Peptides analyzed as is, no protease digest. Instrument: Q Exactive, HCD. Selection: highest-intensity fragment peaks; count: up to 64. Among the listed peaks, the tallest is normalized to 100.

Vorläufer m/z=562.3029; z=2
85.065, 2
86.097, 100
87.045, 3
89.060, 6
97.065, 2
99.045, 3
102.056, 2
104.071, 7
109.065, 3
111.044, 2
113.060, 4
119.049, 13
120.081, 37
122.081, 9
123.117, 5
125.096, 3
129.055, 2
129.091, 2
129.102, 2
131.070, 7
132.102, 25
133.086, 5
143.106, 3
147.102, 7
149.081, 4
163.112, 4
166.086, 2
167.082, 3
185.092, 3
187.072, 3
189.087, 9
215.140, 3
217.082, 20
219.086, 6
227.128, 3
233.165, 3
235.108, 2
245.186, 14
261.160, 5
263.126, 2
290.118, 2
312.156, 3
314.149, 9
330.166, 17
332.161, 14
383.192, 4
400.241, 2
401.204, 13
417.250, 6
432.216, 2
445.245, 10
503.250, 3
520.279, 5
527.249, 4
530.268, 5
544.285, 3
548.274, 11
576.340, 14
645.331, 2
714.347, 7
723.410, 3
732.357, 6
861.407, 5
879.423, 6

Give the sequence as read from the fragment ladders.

For precursor m/z 562.3029 and charge 2+: neutral mass 1122.591 Da.

y ions, from the C-terminus, starting at water plus a proton (19.018):
y1 132.102: +113.084 = L/I
y2 245.186: +113.084 = L/I
y(n) 576.340: +331.154 = a stretch that the mass alone does not identify
y(n) 723.410: +147.070 = F
How far from the last y ion to MH+? 400.19 = a stretch that the mass alone does not identify

From a start of one proton (1.007), the b ions read from the N-terminal end:
b2 217.082: +216.075 = a gap (could be C + L/I, or D + T, or E + S, in either order)
b3 330.166: +113.084 = L/I
b4 401.204: +71.038 = A
b5 548.274: +147.070 = F
b6 645.331: +97.057 = P
b7 732.357: +87.026 = S
b8 879.423: +147.066 = F
Interval from the last b ion to the full peptide (MH+ less H2O): 226.16 = possibly L/I + L/I

Combined: {216.075}LAFPSFLL. These steps give only the mass of each gap. Each L may be isoleucine.

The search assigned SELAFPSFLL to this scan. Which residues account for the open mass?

216.075 Da is SE, whose residues add up to 216.075.
Its calculated mass is 1122.596 Da, and the precursor gives 1122.591.

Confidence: secure, 99%
Assigned peaks:
- 86.097: Imm-L/I
- 102.056: Imm-E
- 120.081: Imm-F
- 132.102: y1
- 167.082: internal-PS-H2O
- 185.092: internal-PS
- 189.087: a2
- 217.082: b2
- 233.165: internal-FL-CO
- 235.108: internal-SF
- 245.186: y2
- 261.160: internal-FL
- 312.156: b3-H2O
- 314.149: internal-FPS-H2O
- 330.166: b3
- 332.161: internal-FPS
- 383.192: b4-H2O
- 401.204: b4
- 445.245: internal-PSFL
- 520.279: a5
- 548.274: b5
- 576.340: y5
- 645.331: b6
- 714.347: b7-H2O
- 723.410: y6
- 732.357: b7
- 861.407: b8-H2O
- 879.423: b8